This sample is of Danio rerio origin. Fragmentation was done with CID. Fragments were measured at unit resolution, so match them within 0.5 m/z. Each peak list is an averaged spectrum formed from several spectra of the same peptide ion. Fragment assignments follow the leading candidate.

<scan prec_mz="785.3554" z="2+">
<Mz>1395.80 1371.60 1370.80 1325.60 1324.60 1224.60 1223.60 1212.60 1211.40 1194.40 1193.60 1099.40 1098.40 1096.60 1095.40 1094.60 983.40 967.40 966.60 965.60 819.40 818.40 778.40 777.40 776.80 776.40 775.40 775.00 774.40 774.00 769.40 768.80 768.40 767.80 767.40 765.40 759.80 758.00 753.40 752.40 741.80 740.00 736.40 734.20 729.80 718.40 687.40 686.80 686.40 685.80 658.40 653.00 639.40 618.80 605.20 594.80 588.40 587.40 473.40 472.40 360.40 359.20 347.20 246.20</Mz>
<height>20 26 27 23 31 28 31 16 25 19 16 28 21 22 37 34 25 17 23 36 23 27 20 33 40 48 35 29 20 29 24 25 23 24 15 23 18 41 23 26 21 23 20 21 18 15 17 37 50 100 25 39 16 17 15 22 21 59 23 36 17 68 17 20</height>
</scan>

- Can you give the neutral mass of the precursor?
  A neutral mass of 1568.696 Da follows from (m/z − 1.00728) × 2.

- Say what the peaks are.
  y2 at 246.20; b3 at 347.20; y3 at 359.20; y3 isotope at 360.40; y4 at 472.40; y5 at 587.40; y5 isotope at 588.40; b5 at 605.20; y6 at 658.40; y11 2+ at 685.80; b6 at 752.40; precursor-H2O 2+ at 776.40; y7 at 818.40; y8 at 965.60; y8 isotope at 966.60; b8 at 983.40; y9 at 1094.60; b9 at 1098.40; b10-H2O at 1193.60; b10 at 1211.40; b10 isotope at 1212.60; y10 at 1223.60; y10 isotope at 1224.60; b11 at 1324.60; b11 isotope at 1325.60; y11 at 1370.80; b12 at 1395.80

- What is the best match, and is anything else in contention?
  AQFEEM[Oxidation]C[Carbamidomethyl]ADILAR
ID confidence: 99%
Other candidates: n/a

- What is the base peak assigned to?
  At m/z 685.80 the ion is y11 2+, which denotes the last 11 residues (FEEMCADILAR), charge 2+.

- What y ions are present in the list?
  y2, y3, y4, y5, y6, y7, y8, y9, y10 and y11.

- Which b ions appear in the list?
  b3, b5, b6, b8, b9, b10, b11 and b12.

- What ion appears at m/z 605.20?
  m/z 605.20 is assigned as b5, that is, the first 5 residues (AQFEE), charge 1+.